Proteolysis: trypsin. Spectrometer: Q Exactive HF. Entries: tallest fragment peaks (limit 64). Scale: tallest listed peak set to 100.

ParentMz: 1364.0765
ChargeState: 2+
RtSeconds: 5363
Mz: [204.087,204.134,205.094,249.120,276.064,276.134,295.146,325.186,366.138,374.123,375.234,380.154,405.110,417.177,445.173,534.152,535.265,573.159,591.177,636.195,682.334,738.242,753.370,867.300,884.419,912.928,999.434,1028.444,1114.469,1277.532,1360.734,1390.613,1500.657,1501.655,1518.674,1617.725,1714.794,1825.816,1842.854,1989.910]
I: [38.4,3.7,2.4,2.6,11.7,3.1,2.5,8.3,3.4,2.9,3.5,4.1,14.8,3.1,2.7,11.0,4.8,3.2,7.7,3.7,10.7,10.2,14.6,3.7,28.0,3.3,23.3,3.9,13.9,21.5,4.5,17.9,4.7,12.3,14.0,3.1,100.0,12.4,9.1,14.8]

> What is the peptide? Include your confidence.
C[Carbamidomethyl]DEEGFFQPVQLYDDMAFC[Carbamidomethyl]VTR
How sure: 0.99

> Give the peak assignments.
375.234 is y3; 535.265 is y4; 682.334 is y5; 753.370 is y6; 884.419 is y7; 999.434 is y8; 1114.469 is y9; 1277.532 is y10; 1390.613 is y11; 1518.674 is y12; 1617.725 is y13; 1714.794 is y14; 1842.854 is y15; 1989.910 is y16; 276.064 is b2; 405.110 is b3; 534.152 is b4; 591.177 is b5; 738.242 is b6; 1500.657 is y12-H2O; 1501.655 is y12-NH3; 1825.816 is y15-NH3; 912.928 is y15-H2O 2+; 573.159 is b5-H2O; 867.300 is b7-H2O; 276.134 is internal FQ; 295.146 is internal FF; 325.186 is internal QPV; 374.123 is internal DEE

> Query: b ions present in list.
b2, b3, b4, b5 and b6.

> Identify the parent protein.
Thyroglobulin type-1 domain-containing protein (DPMN_080232, A0A9D4BTN7), residues 88 to 109.

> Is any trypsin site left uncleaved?
Missed cleavages: none.

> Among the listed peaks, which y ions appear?
y3, y4, y5, y6, y7, y8, y9, y10, y11, y12, y13, y14, y15 and y16.